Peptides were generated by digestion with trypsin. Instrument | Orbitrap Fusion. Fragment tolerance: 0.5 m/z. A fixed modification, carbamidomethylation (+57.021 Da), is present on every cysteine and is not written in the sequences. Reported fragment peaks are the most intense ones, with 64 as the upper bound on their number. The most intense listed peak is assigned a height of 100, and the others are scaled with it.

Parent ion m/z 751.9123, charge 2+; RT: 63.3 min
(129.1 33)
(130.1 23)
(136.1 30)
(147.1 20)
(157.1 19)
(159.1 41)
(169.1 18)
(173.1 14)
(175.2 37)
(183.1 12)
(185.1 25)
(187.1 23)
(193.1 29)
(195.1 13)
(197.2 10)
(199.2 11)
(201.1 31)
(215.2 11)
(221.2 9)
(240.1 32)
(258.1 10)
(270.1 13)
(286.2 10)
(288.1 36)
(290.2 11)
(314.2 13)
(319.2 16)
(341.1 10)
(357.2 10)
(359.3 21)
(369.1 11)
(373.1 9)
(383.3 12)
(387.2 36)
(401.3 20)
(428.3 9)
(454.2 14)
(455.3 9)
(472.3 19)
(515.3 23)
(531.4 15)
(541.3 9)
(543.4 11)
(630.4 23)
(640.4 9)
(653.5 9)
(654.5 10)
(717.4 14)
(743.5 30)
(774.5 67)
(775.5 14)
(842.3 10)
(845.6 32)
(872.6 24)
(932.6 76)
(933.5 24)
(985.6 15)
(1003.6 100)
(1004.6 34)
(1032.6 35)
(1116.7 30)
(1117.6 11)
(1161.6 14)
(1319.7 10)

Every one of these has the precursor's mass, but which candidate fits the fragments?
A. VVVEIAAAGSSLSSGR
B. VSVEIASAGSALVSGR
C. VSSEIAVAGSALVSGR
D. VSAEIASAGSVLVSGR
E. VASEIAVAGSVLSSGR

Option D: VSAEIASAGSVLVSGR. Matching the b and y ions to the spectrum gives 3 for A, 5 for B, 4 for C, 13 for D and 7 for E.

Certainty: confident, 99%
What each peak is: y1 (175.2) | y3 (319.2) | y5 (531.4) | y6 (630.4) | y7 (717.4) | y8 (774.5) | y9 (845.6) | y10 (932.6) | y11 (1003.6) | y12 (1116.7) | b2 (187.1) | b3 (258.1) | b4 (387.2) | y1-H2O (157.1) | y2-NH3 (215.2) | y4-NH3 (401.3) | y11-H2O (985.6) | b2-H2O (169.1) | b3-H2O (240.1) | b4-H2O (369.1) | b7-H2O (640.4) | a2 (159.1) | a4 (359.3) | a5 (472.3) | a6 (543.4) | y8 isotope (775.5) | y10 isotope (933.5) | y11 isotope (1004.6) | y12 isotope (1117.6)